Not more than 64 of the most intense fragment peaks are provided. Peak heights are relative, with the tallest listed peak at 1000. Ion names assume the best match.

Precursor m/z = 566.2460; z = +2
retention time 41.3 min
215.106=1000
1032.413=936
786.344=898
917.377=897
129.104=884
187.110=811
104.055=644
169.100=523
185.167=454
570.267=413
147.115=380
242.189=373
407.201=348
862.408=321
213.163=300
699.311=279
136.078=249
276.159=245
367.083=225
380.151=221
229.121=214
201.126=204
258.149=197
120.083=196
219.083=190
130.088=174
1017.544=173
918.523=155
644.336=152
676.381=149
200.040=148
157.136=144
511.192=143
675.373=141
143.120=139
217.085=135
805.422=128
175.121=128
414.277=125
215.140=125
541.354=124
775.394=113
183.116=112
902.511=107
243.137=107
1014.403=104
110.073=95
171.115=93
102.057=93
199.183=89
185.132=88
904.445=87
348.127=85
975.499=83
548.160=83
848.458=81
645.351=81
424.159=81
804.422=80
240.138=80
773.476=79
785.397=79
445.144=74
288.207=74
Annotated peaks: 147.115: y1 +K; 276.159: y2 +E; 407.201: y3 +M; 570.267: y4 +Y; 699.311: y5 +E; 786.344: y6 +S; 917.377: y7 +M; 1032.413: y8 +D; 215.106: b2 +VD; 129.104: y1-H2O; 130.088: y1-NH3; 258.149: y2-H2O; 1014.403: y8-H2O; 187.110: a2; 217.085: int SE; 219.083: int MS; 348.127: int MSE; 380.151: int SEY; 424.159: int EYM; 511.192: int MSEY; 102.057: immonium E; 104.055: immonium M; 136.078: immonium Y
Proposed peptide: VDMSEYMEK
Probability correct: 99%
Mods: none | Calculated mass: 1130.4624 Da | Error: +13.3 ppm | Share of listed intensity explained: 60% | Backbone bonds with an ion: 8 of 8 | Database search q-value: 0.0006 | Neutral mass: 1130.477 Da | Stretches of unproven order: none

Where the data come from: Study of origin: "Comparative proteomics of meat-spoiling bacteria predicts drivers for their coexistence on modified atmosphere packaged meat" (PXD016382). Experimental condition: material: bacterial cells; medium: meat simulation medium; time: exponential growth phase. The peptides come from proteins digested with trypsin. How were the spectra acquired? On Q Exactive HF-X, using HCD.